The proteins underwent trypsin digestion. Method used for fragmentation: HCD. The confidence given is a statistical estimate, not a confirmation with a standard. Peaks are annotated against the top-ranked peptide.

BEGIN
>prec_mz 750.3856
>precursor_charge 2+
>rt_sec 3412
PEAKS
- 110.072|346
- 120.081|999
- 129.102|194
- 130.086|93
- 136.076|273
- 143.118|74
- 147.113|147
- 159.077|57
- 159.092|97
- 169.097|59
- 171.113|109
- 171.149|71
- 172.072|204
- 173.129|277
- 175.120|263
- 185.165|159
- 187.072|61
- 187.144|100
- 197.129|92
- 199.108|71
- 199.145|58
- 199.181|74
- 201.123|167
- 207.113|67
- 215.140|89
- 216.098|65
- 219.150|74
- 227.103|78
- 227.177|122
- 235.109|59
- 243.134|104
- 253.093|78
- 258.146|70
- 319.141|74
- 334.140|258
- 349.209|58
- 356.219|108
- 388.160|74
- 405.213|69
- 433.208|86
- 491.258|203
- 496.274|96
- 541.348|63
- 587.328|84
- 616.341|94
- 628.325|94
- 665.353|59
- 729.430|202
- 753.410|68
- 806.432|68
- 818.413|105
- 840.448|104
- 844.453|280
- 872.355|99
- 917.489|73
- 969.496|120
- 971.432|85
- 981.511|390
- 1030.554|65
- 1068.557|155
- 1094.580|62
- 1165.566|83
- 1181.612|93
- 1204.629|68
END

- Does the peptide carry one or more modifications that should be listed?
  No modifications to list.

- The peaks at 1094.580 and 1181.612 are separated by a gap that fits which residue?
  Difference 87.032, in line with serine (S) (residue mass 87.032).

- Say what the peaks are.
  H immonium = 110.072; F immonium = 120.081; b2 = 172.072; y1 = 175.120; b3 = 319.141; b4-H2O = 388.160; y8++ = 491.258; y5 = 616.341; y6 = 729.430; y7 = 844.453; y8 = 981.511; y9 = 1094.580; y10 = 1181.612

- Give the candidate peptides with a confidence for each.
  GNFSLHDLAEQLR 0.99

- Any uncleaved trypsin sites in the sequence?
  Zero missed sites.

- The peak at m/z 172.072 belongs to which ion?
  m/z 172.072 is identified as b2, representing the first 2 residues (GN), charge 1+.

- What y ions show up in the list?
  y1, y5, y6, y7, y8, y9 and y10.

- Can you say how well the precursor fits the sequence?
  A theoretical m/z of 750.3837 puts the error at +2.5 ppm.